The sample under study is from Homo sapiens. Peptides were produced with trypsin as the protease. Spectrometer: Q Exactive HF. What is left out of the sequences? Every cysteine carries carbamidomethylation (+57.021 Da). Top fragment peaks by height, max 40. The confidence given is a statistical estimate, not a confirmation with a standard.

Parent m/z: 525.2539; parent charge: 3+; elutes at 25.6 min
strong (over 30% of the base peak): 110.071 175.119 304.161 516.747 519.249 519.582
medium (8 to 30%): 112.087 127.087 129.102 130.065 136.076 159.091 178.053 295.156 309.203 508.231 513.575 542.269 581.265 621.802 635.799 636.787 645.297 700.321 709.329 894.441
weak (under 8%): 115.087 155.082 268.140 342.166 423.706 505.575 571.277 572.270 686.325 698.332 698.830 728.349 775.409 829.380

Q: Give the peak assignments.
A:
- y1, 175.119
- y2, 304.161
- y4++, 295.156
- y6++, 423.706
- y7++, 516.747
- y8++, 581.265
- y9++, 645.297
- b4, 542.269
- b5, 728.349
- b8++, 571.277
- b9++, 635.799
- b10++, 700.321
- y6-NH3, 829.380
- y7-NH3++, 508.231
- y9-NH3++, 636.787
- b2-NH3, 268.140
- prec-H2O+++, 519.249
- prec-NH3+++, 519.582
- immonium R-NH3, 112.087
- immonium W, 159.091

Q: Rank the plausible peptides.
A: QRQEWQEREER (confidence 99%)